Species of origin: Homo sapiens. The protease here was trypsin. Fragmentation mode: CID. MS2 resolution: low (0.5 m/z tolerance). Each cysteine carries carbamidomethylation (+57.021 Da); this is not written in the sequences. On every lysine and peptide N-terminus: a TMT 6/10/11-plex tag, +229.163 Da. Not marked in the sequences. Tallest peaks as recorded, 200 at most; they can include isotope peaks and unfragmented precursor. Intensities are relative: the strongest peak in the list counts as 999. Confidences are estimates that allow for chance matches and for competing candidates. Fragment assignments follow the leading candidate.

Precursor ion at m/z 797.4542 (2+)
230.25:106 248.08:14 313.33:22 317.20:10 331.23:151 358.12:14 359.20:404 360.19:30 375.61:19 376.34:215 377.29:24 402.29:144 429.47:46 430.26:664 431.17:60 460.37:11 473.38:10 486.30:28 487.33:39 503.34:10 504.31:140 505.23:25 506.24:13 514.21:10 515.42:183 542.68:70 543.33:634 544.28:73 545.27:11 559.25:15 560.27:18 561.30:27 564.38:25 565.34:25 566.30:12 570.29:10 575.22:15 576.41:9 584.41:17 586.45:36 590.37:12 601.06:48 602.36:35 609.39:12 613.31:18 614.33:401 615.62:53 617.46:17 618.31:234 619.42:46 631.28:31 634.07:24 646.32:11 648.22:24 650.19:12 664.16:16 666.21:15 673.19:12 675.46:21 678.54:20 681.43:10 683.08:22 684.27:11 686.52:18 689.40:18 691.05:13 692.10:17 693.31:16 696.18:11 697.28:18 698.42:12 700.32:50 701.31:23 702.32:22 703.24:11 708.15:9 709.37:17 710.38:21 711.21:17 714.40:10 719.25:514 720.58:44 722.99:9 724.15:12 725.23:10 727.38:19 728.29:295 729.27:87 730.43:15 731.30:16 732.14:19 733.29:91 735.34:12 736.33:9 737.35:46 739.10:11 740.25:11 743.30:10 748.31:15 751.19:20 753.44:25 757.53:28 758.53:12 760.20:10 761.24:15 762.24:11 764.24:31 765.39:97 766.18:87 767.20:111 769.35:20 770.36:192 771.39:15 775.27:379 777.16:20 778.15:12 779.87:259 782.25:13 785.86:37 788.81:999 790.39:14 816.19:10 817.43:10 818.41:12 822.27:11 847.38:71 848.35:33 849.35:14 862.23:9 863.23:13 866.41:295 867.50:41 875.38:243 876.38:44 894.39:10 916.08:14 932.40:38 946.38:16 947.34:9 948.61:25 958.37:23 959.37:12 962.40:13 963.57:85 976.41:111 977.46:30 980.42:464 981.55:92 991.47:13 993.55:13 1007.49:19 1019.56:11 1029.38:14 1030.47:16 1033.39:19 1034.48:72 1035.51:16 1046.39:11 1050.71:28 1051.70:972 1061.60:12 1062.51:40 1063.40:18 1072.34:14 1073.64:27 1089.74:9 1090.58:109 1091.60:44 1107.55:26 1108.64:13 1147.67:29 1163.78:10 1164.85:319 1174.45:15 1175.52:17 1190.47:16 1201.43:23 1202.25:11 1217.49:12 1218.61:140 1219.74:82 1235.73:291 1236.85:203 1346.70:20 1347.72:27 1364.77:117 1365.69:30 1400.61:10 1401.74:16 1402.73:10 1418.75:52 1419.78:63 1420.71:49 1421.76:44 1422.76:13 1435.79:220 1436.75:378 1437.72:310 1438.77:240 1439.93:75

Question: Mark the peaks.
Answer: 376.34 y1 +K, 504.31 y2 +Q, 618.31 y3 +N, 719.25 y4 +T, 866.41 y5 +F, 980.42 y6 +N, 1051.70 y7 +A, 1164.85 y8 +I, 1235.73 y9 +A, 359.20 b1 +E, 430.26 b2 +A, 543.33 b3 +I, 614.33 b4 +A, 728.29 b5 +N, 875.38 b6 +F, 976.41 b7 +T, 1090.58 b8 +N, 1218.61 b9 +Q, 486.30 y2-18, 487.33 y2-17, 963.57 y6-17, 1034.48 y7-17, 1147.67 y8-17, 710.38 b5-18, 958.37 b7-18, 1073.64 b8-17, 331.23 a1, 402.29 a2, 515.42 a3, 586.45 a4, 1062.51 a8, 788.81 p-18^2, 360.19 b1 M+1, 377.29 y1 M+1, 431.17 b2 M+1, 505.23 y2 M+1, 544.28 b3 M+1, 619.42 y3 M+1, 729.27 b5 M+1, 867.50 y5 M+1, 876.38 b6 M+1, 959.37 b7-18 M+1, 977.46 b7 M+1, 981.55 y6 M+1, 1035.51 y7-17 M+1, 1091.60 b8 M+1, 1219.74 b9 M+1, 1236.85 y9 M+1

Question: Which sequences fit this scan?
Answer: EAIANFTNQK 0.99

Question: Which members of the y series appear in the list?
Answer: y1, y2, y3, y4, y5, y6, y7, y8 and y9.